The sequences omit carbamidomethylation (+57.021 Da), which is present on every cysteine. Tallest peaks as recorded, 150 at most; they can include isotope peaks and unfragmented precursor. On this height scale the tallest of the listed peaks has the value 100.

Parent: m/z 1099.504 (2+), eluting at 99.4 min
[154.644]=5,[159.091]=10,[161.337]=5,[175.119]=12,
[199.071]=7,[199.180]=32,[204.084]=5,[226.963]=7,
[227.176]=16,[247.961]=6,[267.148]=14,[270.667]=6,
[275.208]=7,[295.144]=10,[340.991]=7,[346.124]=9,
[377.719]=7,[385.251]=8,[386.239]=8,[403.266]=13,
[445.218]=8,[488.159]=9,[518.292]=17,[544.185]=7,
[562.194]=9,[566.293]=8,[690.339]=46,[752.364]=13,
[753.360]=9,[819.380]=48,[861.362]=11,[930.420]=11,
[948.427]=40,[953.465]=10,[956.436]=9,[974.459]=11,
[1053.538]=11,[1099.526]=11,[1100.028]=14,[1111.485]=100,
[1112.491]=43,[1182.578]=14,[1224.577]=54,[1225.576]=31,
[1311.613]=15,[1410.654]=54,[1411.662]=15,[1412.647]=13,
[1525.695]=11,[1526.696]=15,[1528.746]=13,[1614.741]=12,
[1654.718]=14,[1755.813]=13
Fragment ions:
275.21,y2
403.27,y3
518.29,y4
690.34,y6
819.38,y7
948.43,y8
1111.49,y9
1224.58,y10
1410.65,y11
1525.70,y12
1654.72,y13
227.18,b2
974.46,b8
386.24,y3-NH3
930.42,y8-H2O
956.44,b8-H2O
199.18,a2
346.12,int TED
159.09,imm W
1112.49,y9+i
1225.58,y10+i
1411.66,y11+i
1526.70,y12+i
Candidate peptides:
- LLSETEDWLYEEGDDQKK (0.90)
Modified residues: none; Chemical formula: C96H144N22O37; Monoisotopic mass: 2197.0063 Da; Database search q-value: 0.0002; Measured neutral mass: 2196.993 Da; Order not shown by the fragments: S3-T5, G13-D14

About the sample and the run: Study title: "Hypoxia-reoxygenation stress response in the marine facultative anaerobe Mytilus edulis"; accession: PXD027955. Origin (species): Mytilus edulis. The sample: material: digestive gland mitochondria; extract: phosphoprotein enrichment; treatment: hypoxia-reoxygenation (10 min anoxia, 15 min reoxygenation). Proteolysis was carried out with trypsin. The instrument was Q Exactive.